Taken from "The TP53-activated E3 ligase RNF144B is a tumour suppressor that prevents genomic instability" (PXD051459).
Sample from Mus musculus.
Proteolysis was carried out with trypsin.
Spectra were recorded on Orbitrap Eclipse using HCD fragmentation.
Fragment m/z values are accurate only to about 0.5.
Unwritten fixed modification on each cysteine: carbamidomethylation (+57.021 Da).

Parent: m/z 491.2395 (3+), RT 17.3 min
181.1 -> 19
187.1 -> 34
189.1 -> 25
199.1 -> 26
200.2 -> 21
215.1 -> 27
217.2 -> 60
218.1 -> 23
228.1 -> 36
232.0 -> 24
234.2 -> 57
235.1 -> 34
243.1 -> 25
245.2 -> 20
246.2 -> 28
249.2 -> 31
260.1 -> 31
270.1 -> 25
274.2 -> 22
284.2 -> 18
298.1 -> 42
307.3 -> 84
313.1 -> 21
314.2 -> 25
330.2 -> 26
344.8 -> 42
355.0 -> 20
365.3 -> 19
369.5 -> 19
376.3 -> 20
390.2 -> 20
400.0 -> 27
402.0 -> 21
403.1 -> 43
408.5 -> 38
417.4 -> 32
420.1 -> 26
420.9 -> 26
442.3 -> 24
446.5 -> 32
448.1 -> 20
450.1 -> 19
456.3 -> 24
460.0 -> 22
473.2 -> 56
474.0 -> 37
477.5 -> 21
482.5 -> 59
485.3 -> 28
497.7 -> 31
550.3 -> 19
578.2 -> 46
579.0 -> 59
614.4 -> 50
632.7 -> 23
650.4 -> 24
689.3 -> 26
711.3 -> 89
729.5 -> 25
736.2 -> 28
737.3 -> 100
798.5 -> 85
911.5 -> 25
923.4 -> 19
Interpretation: ESVGSTLSPHQDSK (prob. 99%)
Formula: C60H98N18O25 | Theoretical neutral mass: 1470.6951 Da | Mass error: +1.1 ppm | Matched intensity: 28% | Bonds covered: 8 of 13 | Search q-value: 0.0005 | Taxon: Mus musculus
Peak labels:
* 711.3 = y6+
* 798.5 = y7+
* 217.2 = b2+
* 579.0 = y11++
* 234.2 = y2+
* 614.4 = y5+
* 485.3 = parent-H2O+++
* 400.0 = y7++
* 420.9 = b9-H2O++
* 189.1 = a2+
* 911.5 = y8+
* 456.3 = y8++
* 442.3 = b5-H2O+
* 550.3 = y10++